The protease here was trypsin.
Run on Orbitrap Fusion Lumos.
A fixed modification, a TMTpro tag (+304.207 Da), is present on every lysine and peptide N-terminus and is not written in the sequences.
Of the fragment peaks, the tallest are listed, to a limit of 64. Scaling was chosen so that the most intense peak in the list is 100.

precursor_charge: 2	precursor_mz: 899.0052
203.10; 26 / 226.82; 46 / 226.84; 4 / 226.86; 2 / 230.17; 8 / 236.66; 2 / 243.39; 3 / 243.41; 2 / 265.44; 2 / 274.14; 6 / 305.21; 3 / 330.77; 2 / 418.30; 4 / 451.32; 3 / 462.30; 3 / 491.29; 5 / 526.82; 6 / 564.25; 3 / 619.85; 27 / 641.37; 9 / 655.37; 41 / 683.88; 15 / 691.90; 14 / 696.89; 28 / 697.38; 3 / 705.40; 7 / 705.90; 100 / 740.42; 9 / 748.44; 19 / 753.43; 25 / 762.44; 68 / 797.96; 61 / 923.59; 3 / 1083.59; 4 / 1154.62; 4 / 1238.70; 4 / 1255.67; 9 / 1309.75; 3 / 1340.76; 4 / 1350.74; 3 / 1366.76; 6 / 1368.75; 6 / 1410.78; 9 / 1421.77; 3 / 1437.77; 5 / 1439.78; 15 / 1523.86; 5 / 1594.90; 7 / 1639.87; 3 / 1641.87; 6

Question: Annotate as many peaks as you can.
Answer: {"y2": 203.10, "y3": 274.14, "b1": 491.29, "b2": 923.59, "b5": 1238.70, "b5++": 619.85, "b6": 1309.75, "b6++": 655.37, "b7": 1410.78, "b7++": 705.90, "b8": 1523.86, "b8++": 762.44, "b9": 1594.90, "b9++": 797.96, "b7-H2O++": 696.89, "b7-NH3++": 697.38, "b8-H2O++": 753.43, "intact tag": 305.21}

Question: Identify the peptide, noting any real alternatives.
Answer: WKEGEATLAPS
ID confidence: firm

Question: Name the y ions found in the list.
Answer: y2 and y3.

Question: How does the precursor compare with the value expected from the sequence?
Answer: From the calculated m/z, 899.0055, an error of -0.4 ppm follows.